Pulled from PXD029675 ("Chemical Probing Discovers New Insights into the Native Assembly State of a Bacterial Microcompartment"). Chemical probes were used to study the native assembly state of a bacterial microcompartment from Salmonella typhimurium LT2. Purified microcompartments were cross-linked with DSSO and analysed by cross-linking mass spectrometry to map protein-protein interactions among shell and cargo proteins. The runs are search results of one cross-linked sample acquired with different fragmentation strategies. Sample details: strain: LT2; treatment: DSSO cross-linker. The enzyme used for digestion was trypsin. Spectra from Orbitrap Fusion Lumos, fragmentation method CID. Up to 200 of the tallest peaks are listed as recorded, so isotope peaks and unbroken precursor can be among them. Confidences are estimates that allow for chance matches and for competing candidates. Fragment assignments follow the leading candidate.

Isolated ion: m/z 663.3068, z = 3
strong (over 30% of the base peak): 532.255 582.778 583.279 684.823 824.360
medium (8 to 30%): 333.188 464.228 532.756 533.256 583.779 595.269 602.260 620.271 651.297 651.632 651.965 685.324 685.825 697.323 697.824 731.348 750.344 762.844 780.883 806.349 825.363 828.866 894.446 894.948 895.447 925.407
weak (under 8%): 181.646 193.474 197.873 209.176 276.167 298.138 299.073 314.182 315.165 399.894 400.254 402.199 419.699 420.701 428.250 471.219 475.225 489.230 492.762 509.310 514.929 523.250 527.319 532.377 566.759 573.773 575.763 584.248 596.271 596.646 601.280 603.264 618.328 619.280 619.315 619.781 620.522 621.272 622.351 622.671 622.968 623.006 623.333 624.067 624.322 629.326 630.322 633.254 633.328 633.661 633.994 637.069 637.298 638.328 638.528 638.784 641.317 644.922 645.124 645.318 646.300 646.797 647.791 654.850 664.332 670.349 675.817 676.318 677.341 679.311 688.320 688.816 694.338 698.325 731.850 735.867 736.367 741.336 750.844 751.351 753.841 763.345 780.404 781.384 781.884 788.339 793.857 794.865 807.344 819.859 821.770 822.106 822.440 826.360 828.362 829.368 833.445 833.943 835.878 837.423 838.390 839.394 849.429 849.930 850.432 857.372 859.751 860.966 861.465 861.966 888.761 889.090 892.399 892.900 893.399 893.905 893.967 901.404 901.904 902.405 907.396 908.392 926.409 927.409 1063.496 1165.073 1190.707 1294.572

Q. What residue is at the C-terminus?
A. Residue: arginine (R).

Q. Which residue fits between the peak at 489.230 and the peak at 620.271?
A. Taking the difference yields 131.041, in agreement with methionine (M), residue mass 131.040.

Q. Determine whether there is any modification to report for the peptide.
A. The answer is no.

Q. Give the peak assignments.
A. 276.167 y2 +TR | 333.188 y3 +G | 464.228 y4 +M | 595.269 y5 +M | 298.138 y5^2 | 694.338 y6 +V | 838.390 y8 +SG | 419.699 y8^2 | 1063.496 y10 +PQ | 532.255 y10^2 | 582.778 y11^2 +T | 684.823 y13^2 +GF | 750.344 y14^2 +M | 793.857 y15^2 +S | 901.404 y17^2 +NT | 402.199 b4 | 489.230 b5 +S | 620.271 b6 +M | 824.360 b8 +GF | 925.407 b9 +T | 1294.572 b13 | 523.250 y10-18^2 | 573.773 y11-18^2 | 675.817 y13-18^2 | 741.336 y14-18^2 | 835.878 y16-17^2 | 892.399 y17-18^2 | 471.219 b5-18 | 602.260 b6-18 | 806.349 b8-18 | 907.396 b9-18 | 315.165 internal VNT | 532.756 y10^2 13C | 533.256 y10^2 13C2 | 583.279 y11^2 13C | 583.779 y11^2 13C2 | 596.271 y5 13C | 603.264 b6-18 13C | 621.272 b6 13C | 676.318 y13-18^2 13C | 685.324 y13^2 13C | 685.825 y13^2 13C2 | 750.844 y14^2 13C | 751.351 y14^2 13C2 | 825.363 b8 13C | 826.360 b8 13C2 | 839.394 y8 13C | 892.900 y17-18^2 13C | 893.399 y17-18^2 13C2 | 893.905 y17-18^2 13C3 | 901.904 y17^2 13C | 902.405 y17^2 13C2 | 908.392 b9-18 13C | 926.409 b9 13C | 927.409 b9 13C2

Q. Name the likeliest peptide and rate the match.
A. SVNTSMGFTPQSGVMMGTR
Assignment confidence: 99%
Could also be: none